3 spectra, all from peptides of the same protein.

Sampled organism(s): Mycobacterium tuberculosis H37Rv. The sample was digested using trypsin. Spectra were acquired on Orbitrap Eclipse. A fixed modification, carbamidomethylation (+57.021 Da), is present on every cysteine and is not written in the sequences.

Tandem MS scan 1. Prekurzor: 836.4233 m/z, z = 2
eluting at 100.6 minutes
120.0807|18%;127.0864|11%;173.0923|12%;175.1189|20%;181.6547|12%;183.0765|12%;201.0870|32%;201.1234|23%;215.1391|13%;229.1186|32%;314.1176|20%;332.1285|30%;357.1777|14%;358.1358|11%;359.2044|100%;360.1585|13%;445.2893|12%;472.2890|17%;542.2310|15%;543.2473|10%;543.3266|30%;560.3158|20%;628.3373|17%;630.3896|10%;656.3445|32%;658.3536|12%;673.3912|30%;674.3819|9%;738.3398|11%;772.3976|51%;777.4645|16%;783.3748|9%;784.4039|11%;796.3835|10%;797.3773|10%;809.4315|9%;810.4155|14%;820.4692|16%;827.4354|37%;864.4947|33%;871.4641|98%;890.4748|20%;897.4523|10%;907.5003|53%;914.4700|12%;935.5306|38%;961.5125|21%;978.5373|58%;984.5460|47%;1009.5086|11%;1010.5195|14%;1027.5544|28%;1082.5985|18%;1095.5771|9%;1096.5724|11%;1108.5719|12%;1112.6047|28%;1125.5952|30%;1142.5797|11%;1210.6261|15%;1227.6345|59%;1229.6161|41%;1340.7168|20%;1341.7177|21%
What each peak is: 175.12 y1 | 359.20 y3 | 472.29 y4 | 543.33 y5 | 658.35 y6 | 772.40 y7 | 871.46 y8 | 984.55 y9 | 1112.60 y10 | 1227.63 y11 | 1340.72 y12 | 201.09 b2 | 332.13 b3 | 1095.58 y10-NH3 | 183.08 b2-H2O | 314.12 b3-H2O | 542.23 b5-H2O | 783.37 b7-H2O | 173.09 a2 | 201.12 LD-CO internal | 229.12 LD internal | 357.18 LDQ internal | 360.16 MLD internal | 1096.57 y10-NH3 13C | 1341.72 y12 13C
Potential peptides:
* EAMLDQIVNDALPSR - almost certain, 99%

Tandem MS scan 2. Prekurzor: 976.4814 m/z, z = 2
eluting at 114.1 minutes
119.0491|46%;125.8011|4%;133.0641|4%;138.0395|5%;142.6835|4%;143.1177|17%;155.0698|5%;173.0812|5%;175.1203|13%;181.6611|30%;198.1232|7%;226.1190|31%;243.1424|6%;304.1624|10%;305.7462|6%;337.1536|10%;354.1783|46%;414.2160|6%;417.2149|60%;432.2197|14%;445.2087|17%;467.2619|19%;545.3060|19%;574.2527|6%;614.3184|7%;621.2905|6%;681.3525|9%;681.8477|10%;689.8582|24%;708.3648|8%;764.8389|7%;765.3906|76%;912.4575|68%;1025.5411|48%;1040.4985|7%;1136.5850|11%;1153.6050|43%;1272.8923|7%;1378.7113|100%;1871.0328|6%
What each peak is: 175.12 y1 | 304.16 y2 | 432.22 y3 | 545.31 y4 | 708.36 y5 | 765.39 y6 | 912.46 y7 | 1025.54 y8 | 1153.61 y9 | 1378.71 y11 | 689.86 y11++ | 445.21 b4 | 574.25 b5 | 1040.50 b9 | 414.22 y3-H2O | 1136.59 y9-NH3 | 681.35 y11-NH3++ | 417.21 a4 | 198.12 PQ-CO internal | 226.12 PQ internal | 354.18 PQQ internal | 467.26 PQQL internal | 681.85 y11-NH3++ 13C
Potential peptides:
* (pyro)-QYGIEPQQLFGYLQER - almost certain, 99%

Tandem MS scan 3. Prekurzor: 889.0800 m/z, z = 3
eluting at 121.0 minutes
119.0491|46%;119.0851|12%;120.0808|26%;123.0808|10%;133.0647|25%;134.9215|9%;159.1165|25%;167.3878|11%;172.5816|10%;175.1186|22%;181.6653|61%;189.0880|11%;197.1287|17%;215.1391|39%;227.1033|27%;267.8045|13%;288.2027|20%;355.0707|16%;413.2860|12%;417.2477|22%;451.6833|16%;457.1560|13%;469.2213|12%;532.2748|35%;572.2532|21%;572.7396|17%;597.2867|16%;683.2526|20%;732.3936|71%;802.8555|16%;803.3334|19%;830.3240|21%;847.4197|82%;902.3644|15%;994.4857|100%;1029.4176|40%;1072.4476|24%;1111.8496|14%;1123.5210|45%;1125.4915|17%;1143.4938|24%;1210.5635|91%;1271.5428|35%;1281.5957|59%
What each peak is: 175.12 y1 | 288.20 y2 | 417.25 y3 | 532.27 y4 | 732.39 y6 | 847.42 y7 | 994.49 y8 | 1123.52 y9 | 1210.56 y10 | 1281.60 y11 | 469.22 b4 | 1072.45 b9 | 1143.49 b10 | 1271.54 b11 | 1125.49 b10-H2O | 215.14 a2 | 227.10 PE internal | 457.16 EPDD internal | 683.25 PEPDDE internal | 120.08 Imm-F
Potential peptides:
* ELPEPDDEFAQLASEFDSIDELR - almost certain, 99%

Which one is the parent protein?
Trigger factor (tig, P9WG55).

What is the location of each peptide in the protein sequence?
EAMLDQIVNDALPSR (61-75), ELPEPDDEFAQLASEFDSIDELR (241-263), QYGIEPQQLFGYLQER (383-398).

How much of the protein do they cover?
The peptides include 54 of the 466 residues of the protein (12%).